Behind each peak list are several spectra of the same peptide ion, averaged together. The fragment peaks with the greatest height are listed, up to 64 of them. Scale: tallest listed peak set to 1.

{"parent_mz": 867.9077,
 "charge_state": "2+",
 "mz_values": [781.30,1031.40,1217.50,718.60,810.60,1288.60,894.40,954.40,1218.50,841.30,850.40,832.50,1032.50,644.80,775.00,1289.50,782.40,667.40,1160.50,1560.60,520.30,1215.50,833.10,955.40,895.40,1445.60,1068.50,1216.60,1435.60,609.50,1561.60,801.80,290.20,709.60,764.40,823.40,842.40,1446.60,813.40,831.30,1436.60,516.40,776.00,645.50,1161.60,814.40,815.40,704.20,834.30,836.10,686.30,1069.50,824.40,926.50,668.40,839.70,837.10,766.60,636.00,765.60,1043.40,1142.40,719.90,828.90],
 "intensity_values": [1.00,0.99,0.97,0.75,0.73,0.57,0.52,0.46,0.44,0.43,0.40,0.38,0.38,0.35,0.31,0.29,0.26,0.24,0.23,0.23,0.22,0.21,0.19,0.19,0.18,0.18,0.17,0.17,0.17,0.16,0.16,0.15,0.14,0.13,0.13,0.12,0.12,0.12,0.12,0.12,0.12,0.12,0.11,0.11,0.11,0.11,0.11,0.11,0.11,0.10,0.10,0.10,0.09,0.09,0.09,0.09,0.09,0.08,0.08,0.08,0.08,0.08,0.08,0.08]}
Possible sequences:
- DALFAGEHINFTEDR	almost certain
PTMs: none; Elemental formula: C76H111N21O26; Calculated mass: 1733.8009 Da
Assignments:
- y2, 290.20
- y4, 520.30
- y5, 667.40
- y6, 781.30
- y7, 894.40
- y8, 1031.40
- y8(2+), 516.40
- y9, 1160.50
- y10, 1217.50
- y10(2+), 609.50
- y11, 1288.60
- y11(2+), 644.80
- y12, 1435.60
- y12(2+), 718.60
- y13(2+), 775.00
- y14(2+), 810.60
- b7, 704.20
- b8, 841.30
- b9, 954.40
- b10, 1068.50
- b11, 1215.50
- b13, 1445.60
- b14, 1560.60
- y9-H2O, 1142.40
- b7-H2O, 686.30
- b8-H2O, 823.40
- y5 M+1, 668.40
- y6 M+1, 782.40
- b8 M+1, 842.40
- y7 M+1, 895.40
- b9 M+1, 955.40
- y8 M+1, 1032.50
- b10 M+1, 1069.50
- y9 M+1, 1161.60
- b11 M+1, 1216.60
- y10 M+1, 1218.50
- y11 M+1, 1289.50
- y12 M+1, 1436.60
- b13 M+1, 1446.60
- b14 M+1, 1561.60

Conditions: The sample comes from Schizosaccharomyces pombe. Fragmented by CID. Fragments were measured at unit resolution, so match them within 0.5 m/z.